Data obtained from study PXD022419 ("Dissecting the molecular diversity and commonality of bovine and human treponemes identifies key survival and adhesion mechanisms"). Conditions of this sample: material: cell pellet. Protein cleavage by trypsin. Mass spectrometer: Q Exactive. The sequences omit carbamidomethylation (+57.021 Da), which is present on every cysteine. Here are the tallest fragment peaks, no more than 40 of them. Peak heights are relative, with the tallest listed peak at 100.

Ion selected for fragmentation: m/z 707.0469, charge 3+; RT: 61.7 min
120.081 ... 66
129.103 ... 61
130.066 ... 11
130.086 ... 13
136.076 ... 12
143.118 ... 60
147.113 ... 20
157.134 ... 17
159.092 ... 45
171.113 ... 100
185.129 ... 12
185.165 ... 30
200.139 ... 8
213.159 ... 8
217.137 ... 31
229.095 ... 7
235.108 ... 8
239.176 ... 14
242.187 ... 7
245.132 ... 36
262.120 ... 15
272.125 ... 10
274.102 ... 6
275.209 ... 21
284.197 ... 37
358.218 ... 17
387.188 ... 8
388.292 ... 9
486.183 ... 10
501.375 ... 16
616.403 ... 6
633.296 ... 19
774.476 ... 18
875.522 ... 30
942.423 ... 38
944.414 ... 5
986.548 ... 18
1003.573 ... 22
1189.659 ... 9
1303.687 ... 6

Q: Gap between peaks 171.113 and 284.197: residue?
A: It works out to 113.084, which fits leucine or isoleucine (L/I) (residue mass 113.084).

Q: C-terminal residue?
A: Lysine (K)

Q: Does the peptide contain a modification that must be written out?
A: No reportable modification.

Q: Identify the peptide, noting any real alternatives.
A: VALVGDFNNWQTSADLLKK (firm)

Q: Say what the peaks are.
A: immonium F 120.081 | y1-H2O 129.103 | y1-NH3 130.086 | a2 143.118 | y1 147.113 | int AL-CO 157.134 | immonium W 159.092 | b2 171.113 | int AL 185.129 | int LV-CO 185.165 | int LV 213.159 | int NN 229.095 | int LK 242.187 | int FN 262.120 | int VGD 272.125 | int SAD 274.102 | y2 275.209 | b3 284.197 | int SADL 387.188 | y3 388.292 | y4 501.375 | y5 616.403 | y7 774.476 | y8 875.522 | y9-NH3 986.548 | y9 1003.573 | y10 1189.659 | y11 1303.687